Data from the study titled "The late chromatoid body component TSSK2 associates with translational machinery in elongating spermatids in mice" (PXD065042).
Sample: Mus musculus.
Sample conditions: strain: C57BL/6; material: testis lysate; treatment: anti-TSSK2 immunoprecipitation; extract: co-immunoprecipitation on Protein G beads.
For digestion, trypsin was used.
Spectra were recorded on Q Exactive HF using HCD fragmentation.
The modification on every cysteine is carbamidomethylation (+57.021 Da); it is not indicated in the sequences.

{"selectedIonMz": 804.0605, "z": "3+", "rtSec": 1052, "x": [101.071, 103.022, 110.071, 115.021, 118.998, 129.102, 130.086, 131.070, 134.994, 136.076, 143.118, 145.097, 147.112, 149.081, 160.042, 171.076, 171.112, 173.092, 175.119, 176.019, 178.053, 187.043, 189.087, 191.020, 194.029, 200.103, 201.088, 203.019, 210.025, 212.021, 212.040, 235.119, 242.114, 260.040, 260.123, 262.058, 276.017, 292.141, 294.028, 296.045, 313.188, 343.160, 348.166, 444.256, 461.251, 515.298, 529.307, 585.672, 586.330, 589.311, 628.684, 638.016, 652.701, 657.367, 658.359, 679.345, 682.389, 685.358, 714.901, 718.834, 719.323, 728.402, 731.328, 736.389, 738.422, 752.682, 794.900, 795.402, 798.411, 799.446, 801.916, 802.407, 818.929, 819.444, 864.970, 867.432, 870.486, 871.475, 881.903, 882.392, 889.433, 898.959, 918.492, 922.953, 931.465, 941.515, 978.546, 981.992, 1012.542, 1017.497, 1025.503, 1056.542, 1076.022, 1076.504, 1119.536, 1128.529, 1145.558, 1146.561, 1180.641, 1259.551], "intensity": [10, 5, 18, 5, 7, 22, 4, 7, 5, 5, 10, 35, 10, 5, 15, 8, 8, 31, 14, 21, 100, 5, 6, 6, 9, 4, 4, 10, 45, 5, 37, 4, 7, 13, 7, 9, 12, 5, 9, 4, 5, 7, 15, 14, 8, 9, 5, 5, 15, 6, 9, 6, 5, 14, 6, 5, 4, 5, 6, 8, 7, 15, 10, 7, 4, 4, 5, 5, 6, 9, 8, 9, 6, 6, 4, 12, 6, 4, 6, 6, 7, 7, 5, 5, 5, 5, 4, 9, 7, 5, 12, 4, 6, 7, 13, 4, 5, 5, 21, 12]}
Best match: TASTSTQMMGPHPAAAAAAAAAPATR
Confidence in the match: 99%
Modified residues: none
Intensity explained: 34%
Cleavages seen: 19 of 25
Protein: Polyadenylate-binding protein (Pabpc6, Q9D4E6)
Location: 488-513
Protein's organism: Mus musculus
Neutral mass: 2409.160 Da
Order taken from the database: T1-A2, G10-H12, P13-A14, P23-T25
Assignments: 175.119 = y1 | 444.256 = y4 | 515.298 = y5 | 586.330 = y6 | 657.367 = y7 | 728.402 = y8 | 799.446 = y9 | 870.486 = y10 | 941.515 = y11 | 1012.542 = y12 | 1180.641 = y14 | 736.389 = y17²⁺ | 801.916 = y18²⁺ | 867.432 = y19²⁺ | 931.465 = y20²⁺ | 981.992 = y21²⁺ | 1025.503 = y22²⁺ | 1076.022 = y23²⁺ | 1119.536 = y24²⁺ | 173.092 = b2 | 260.123 = b3 | 922.953 = y20-NH3²⁺ | 1146.561 = y25-NH3²⁺ | 242.114 = b3-H2O | 343.160 = b4-H2O | 145.097 = a2 | 292.141 = internal-GPH | 101.071 = Q immonium | 110.071 = H immonium